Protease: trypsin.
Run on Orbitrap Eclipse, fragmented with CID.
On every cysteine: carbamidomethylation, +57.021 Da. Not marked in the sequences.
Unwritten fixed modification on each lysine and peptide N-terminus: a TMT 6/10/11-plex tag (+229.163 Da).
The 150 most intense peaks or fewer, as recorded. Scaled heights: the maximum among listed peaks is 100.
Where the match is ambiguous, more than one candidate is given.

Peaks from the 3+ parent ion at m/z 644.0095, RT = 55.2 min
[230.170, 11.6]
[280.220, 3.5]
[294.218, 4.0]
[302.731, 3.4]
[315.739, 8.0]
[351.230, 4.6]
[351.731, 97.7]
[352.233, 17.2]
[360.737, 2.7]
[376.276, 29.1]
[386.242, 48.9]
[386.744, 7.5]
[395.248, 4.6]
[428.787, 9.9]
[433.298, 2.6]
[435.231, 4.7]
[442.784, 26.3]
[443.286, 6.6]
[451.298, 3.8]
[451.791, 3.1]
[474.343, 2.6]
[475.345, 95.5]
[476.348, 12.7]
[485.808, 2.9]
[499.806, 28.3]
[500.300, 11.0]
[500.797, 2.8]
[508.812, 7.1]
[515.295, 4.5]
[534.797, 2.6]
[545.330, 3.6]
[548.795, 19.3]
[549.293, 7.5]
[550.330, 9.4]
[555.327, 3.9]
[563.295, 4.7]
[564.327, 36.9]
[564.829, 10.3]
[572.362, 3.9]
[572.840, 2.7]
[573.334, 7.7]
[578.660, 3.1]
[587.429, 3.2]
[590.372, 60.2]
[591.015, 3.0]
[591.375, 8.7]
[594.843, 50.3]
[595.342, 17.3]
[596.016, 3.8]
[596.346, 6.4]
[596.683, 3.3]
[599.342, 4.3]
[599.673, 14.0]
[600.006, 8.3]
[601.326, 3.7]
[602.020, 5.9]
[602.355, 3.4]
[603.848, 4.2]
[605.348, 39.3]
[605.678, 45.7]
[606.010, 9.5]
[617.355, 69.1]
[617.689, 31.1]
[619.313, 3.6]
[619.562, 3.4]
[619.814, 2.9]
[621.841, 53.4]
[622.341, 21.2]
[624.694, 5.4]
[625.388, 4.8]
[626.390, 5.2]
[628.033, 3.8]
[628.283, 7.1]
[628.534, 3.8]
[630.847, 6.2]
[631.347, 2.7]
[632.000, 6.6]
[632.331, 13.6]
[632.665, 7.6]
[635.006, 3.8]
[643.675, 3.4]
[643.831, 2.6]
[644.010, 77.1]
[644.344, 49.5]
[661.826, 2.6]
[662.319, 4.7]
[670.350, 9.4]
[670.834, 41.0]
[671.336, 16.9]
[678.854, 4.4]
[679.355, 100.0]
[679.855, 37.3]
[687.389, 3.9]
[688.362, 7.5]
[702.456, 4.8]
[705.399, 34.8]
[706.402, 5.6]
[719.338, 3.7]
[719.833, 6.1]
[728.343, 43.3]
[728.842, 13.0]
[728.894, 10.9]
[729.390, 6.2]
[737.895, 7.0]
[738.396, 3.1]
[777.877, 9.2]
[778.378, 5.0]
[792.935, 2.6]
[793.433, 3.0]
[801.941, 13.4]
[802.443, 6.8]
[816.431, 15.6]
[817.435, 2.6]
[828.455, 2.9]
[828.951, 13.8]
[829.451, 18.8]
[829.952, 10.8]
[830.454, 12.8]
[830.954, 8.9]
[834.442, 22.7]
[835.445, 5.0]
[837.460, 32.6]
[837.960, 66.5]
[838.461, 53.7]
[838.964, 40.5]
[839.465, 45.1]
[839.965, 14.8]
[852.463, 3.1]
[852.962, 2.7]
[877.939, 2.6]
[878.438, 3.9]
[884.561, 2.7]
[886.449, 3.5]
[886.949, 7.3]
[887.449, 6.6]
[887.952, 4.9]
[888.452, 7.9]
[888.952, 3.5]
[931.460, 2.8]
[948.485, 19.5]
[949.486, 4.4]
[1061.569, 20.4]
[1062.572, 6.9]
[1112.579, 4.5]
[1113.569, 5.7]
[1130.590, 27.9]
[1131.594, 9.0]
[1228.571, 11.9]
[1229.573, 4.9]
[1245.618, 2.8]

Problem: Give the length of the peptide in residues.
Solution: The peptide is 10 residues long.

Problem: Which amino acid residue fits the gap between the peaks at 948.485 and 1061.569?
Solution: The spacing of 113.084 matches leucine or isoleucine (L/I), whose residue mass is 113.084.

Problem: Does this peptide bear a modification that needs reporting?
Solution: Yes. To report: phosphorylation on S3.

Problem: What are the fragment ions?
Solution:
- y1+, 376.276
- y2+, 475.345
- y3+, 590.372
- y4+, 705.399
- y5+, 834.442
- y6+, 948.485
- y7+, 1061.569
- y8+, 1228.571
- b1+, 587.429
- b1++, 294.218
- b2+, 702.456
- b2++, 351.731
- b3++, 435.231
- b5++, 548.795
- b7++, 670.834
- b8++, 728.343
- b9++, 777.877
- y3-H2O+, 572.362
- y4-H2O+, 687.389
- y5-H2O+, 816.431
- y6-NH3+, 931.460
- y8-H3PO4+, 1130.590
- y9-H3PO4+, 1245.618
- b3-H3PO4++, 386.242
- b4-H3PO4+, 884.561
- b4-H3PO4++, 442.784
- b5-H3PO4++, 499.806
- b6-H3PO4++, 564.327
- b7-H3PO4++, 621.841
- b7-H2O++, 661.826
- b7-NH3++, 662.319
- b8-H3PO4++, 679.355
- b8-H2O++, 719.338
- b8-NH3++, 719.833
- b9-H3PO4++, 728.894
- p+++, 644.010
- cleaved tag, 230.170
- b2++ 13C, 352.233
- b3-H3PO4++ 13C, 386.744
- b4-H3PO4++ 13C, 443.286
- y2+ 13C, 476.348
- b5++ 13C, 549.293
- b6-H3PO4++ 13C, 564.829
- y3+ 13C, 591.375
- b7-H3PO4++ 13C, 622.341
- p+++ 13C, 644.344
- b7++ 13C, 671.336
- b8-H3PO4++ 13C, 679.855
- y4+ 13C, 706.402
- b8++ 13C, 728.842
- b9-H3PO4++ 13C, 729.390
- b9++ 13C, 778.378
- y5-H2O+ 13C, 817.435
- y5+ 13C, 835.445
- y6+ 13C, 949.486
- y7+ 13C, 1062.572
- y8-H3PO4+ 13C, 1131.594
- y8+ 13C, 1229.573

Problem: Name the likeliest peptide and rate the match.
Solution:
  KDS[Phospho]LNEDDVK [99%]

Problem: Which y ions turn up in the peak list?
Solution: y1, y2, y3, y4, y5, y6, y7 and y8.